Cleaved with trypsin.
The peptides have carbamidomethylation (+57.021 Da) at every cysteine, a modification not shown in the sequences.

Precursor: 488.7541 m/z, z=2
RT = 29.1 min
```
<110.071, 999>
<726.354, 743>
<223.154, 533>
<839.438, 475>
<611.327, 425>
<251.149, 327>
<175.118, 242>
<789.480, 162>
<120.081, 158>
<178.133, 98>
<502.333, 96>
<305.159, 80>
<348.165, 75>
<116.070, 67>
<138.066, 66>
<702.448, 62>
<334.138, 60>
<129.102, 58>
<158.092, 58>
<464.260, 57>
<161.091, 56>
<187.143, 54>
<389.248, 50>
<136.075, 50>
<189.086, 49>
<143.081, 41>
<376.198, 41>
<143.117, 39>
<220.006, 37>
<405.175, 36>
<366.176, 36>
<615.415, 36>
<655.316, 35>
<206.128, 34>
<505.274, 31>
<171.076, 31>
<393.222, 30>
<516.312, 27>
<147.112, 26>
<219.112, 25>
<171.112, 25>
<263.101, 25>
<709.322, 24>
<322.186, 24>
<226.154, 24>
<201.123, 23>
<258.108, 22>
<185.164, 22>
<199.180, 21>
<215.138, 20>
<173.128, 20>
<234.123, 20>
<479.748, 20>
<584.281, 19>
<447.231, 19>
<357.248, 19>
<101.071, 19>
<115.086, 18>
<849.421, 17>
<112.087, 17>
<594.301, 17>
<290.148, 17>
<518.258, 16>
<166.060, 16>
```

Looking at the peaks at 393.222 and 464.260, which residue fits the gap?
The observed gap, 71.038, agrees with the residue mass of alanine (A), 71.037.

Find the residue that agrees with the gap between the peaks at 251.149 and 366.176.
gap=115.027; residue=aspartate (D); residue mass=115.027

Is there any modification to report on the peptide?
No reportable modification.

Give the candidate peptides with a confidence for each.
HLDFAAFR
Match confidence: 99%
Not ruled out: nothing close

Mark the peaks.
| m/z | ion |
|---|---|
| 175.118 | y1 |
| 322.186 | y2 |
| 393.222 | y3 |
| 464.260 | y4 |
| 611.327 | y5 |
| 726.354 | y6 |
| 839.438 | y7 |
| 251.149 | b2 |
| 366.176 | b3 |
| 584.281 | b5 |
| 655.316 | b6 |
| 158.092 | y1-NH3 |
| 305.159 | y2-NH3 |
| 376.198 | y3-NH3 |
| 447.231 | y4-NH3 |
| 594.301 | y5-NH3 |
| 709.322 | y6-NH3 |
| 348.165 | b3-H2O |
| 223.154 | a2 |
| 479.748 | parent-H2O^2 |
| 115.086 | int AA-CO |
| 143.081 | int AA |
| 219.112 | int FA |
| 263.101 | int DF |
| 290.148 | int FAA |
| 334.138 | int DFA |
| 405.175 | int DFAA |
| 110.071 | immonium H |
| 112.087 | immonium R-NH3 |
| 120.081 | immonium F |